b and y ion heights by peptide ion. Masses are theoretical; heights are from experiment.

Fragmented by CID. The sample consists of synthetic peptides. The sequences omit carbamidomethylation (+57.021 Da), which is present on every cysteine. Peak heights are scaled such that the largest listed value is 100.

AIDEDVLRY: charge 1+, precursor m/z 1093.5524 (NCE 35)
338.18 : 1 (y2) | 451.27 : 3 (y3) | 544.22 : 4 (b5) | 550.33 : 65 (y4) | 643.29 : 10 (b6) | 665.36 : 23 (y5) | 756.38 : 3 (b7) | 794.40 : 100 (y6) |
909.43 : 6 (y7) | 912.48 : 24 (b8) | 1022.52 : 1 (y8)

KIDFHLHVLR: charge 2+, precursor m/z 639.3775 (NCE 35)
242.19 : 4 (b2) | 288.20 : 15 (y2) | 357.21 : 29 (b3) | 377.72 : 3 (b6 2+) | 387.27 : 34 (y3) | 446.25 : 3 (b7 2+) | 461.27 : 24 (y7 2+) | 495.78 : 3 (b8 2+) |
504.28 : 13 (b4) | 518.79 : 80 (y8 2+) | 524.33 : 92 (y4) | 575.33 : 100 (y9 2+) | 754.42 : 41 (b6) | 774.47 : 62 (y6) | 891.48 : 16 (b7) | 921.54 : 90 (y7) |
990.55 : 18 (b8) | 1036.57 : 61 (y8) | 1103.64 : 22 (b9) | 1149.65 : 13 (y9)

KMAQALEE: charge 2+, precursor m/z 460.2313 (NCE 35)
148.06 : 32 (y1) | 230.12 : 3 (b4 2+) | 260.14 : 12 (b2) | 277.10 : 47 (y2) | 322.18 : 5 (b6 2+) | 331.18 : 10 (b3) | 386.70 : 20 (b7 2+) | 390.19 : 15 (y3) |
530.28 : 24 (b5) | 589.28 : 11 (y5) | 643.36 : 100 (b6) | 660.32 : 10 (y6) | 772.40 : 95 (b7)

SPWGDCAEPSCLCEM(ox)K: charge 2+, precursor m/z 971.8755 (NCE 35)
294.15 : 1 (y2) | 371.17 : 3 (b3) | 543.22 : 7 (b5) | 583.22 : 8 (y4) | 696.31 : 3 (y5) | 703.25 : 4 (b6) | 758.28 : 1 (y12 2+) | 774.29 : 7 (b7) |
786.79 : 2 (y13 2+) | 856.34 : 7 (y6) | 879.83 : 28 (y14 2+) | 903.33 : 51 (b8) | 928.36 : 4 (y15 2+) | 943.37 : 3 (y7) | 1040.42 : 100 (y8) | 1087.41 : 5 (b10) |
1169.46 : 15 (y9) | 1240.50 : 8 (y10) | 1247.45 : 2 (b11) | 1360.53 : 7 (b12) | 1400.53 : 11 (y11) | 1515.56 : 4 (y12) | 1520.56 : 2 (b13) | 1572.58 : 12 (y13) |
1649.60 : 3 (b14) | 1758.66 : 3 (y14) | 1796.64 : 2 (b15)